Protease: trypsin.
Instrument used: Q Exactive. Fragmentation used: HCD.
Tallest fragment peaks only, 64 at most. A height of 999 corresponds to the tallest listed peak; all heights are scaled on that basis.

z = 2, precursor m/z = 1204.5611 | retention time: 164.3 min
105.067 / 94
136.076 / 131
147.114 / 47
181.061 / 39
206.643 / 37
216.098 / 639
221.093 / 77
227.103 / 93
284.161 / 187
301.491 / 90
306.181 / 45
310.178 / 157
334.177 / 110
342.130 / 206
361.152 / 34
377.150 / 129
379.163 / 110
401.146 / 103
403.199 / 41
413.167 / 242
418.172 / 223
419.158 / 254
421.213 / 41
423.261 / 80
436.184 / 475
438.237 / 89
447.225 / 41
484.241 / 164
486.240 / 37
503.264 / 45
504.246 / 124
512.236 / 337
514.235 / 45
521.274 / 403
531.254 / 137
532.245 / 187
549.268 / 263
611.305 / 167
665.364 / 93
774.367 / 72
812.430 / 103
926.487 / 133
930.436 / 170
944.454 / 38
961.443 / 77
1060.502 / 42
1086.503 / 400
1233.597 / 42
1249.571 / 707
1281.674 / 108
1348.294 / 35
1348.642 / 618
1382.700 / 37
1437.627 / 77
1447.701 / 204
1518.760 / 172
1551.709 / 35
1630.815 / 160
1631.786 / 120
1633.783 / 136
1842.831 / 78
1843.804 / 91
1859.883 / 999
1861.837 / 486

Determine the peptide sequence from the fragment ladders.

A neutral mass of 2407.108 Da follows from the precursor at m/z 1204.5611 with charge 2+.

Series: y; read from: C-terminus; start: water plus a proton (19.018):
y1 147.114: +128.096 = K
y2 310.178: +163.064 = Y
y3 423.261: +113.083 = L/I
y5 665.364: +242.103 = possibly N + Q (order not shown)
y6 812.430: +147.066 = F
y7 926.487: +114.057 = N
y8 1086.503: +160.016 = C(+57.02)
y9 1249.571: +163.068 = Y
y10 1348.642: +99.071 = V
y11 1447.701: +99.059 = V
y 1633.783: +186.082 = possibly W, or A + D, or E + G, or S + V (order not shown)
y 1859.883: +226.100 = possibly E + P (order not shown)
Last y -> MH+ (whole peptide): 548.23 = an unread stretch

For the b series, read from the N-terminus and start from a proton (1.007):
b2 216.098: +215.091 = possibly N + T, or Q + S (order not shown)
b3 379.163: +163.065 = Y
b4 436.184: +57.021 = G
b5 549.268: +113.084 = L/I
b 961.443: +412.175 = an unread stretch
b 1060.502: +99.059 = V

Together the steps give <gap 215.091>YGL<gap 226.100><gap 186.082>VVYC(cam)NF<gap 242.103>LYK, with each open stretch written as its mass. I and L are not distinguished.

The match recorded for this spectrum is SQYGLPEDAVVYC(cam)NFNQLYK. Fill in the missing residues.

SQ accounts for the 215.091 gap (calc. 215.091).
PE accounts for the 226.100 gap (calc. 226.095).
DA accounts for the 186.082 gap (calc. 186.064).
NQ accounts for the 242.103 gap (calc. 242.102).
Its calculated mass is 2407.115 Da, and the precursor gives 2407.108.

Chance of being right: 0.99
Peak assignments: 136.08 imm Y, 147.11 y1, 216.10 b2, 221.09 internal-YG, 227.10 internal-PE, 310.18 y2, 334.18 internal-YGL, 342.13 internal-PED, 361.15 b3-H2O, 379.16 b3, 413.17 internal-PEDA, 418.17 b4-H2O, 419.16 b4-NH3, 423.26 y3, 436.18 b4, 503.26 internal-FNQL, 512.24 internal-PEDAV, 521.27 a5, 531.25 b5-H2O, 532.25 b5-NH3, 549.27 b5, 611.31 internal-PEDAVV, 665.36 y5, 812.43 y6, 926.49 y7, 930.44 y15^2+, 961.44 b9, 1060.50 b10, 1086.50 y8, 1249.57 y9, 1348.64 y10, 1447.70 y11, 1518.76 y12, 1633.78 y13, 1842.83 y15-NH3, 1859.88 y15